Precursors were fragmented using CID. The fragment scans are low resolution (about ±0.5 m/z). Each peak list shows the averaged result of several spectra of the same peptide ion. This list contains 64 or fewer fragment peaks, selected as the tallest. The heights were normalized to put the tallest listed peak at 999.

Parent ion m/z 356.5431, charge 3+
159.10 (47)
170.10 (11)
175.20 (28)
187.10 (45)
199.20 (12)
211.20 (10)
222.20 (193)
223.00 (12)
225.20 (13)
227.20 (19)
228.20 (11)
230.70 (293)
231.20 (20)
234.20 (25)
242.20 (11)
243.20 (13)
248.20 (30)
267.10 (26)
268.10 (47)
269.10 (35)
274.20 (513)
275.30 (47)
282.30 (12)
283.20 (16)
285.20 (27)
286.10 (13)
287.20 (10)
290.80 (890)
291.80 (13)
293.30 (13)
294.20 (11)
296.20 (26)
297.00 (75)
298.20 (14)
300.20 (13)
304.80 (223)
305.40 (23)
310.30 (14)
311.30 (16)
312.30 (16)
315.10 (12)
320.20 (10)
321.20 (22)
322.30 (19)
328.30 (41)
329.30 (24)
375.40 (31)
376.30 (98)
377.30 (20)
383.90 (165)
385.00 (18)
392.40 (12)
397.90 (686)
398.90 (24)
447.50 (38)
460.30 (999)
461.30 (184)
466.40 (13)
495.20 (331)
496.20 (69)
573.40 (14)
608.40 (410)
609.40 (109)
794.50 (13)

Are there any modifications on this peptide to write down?
No.

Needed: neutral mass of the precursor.
1066.607 Da, the result of (m/z minus 1.00728) times 3.

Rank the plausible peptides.
FHIPLWVR (confidence 0.99)

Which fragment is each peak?
159.10 = immonium W, 175.20 = y1, 230.70 = y3 2+, 248.20 = b4 2+, 267.10 = b2-H2O, 274.20 = y2, 285.20 = b2, 304.80 = b5 2+, 383.90 = y6-NH3 2+, 397.90 = b6 2+, 447.50 = b7 2+, 460.30 = y3, 461.30 = y3 M+1, 495.20 = b4, 496.20 = b4 M+1, 608.40 = b5, 609.40 = b5 M+1

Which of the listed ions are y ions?
y1, y2 and y3.

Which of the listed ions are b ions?
b2, b4, b5, b6 and b7.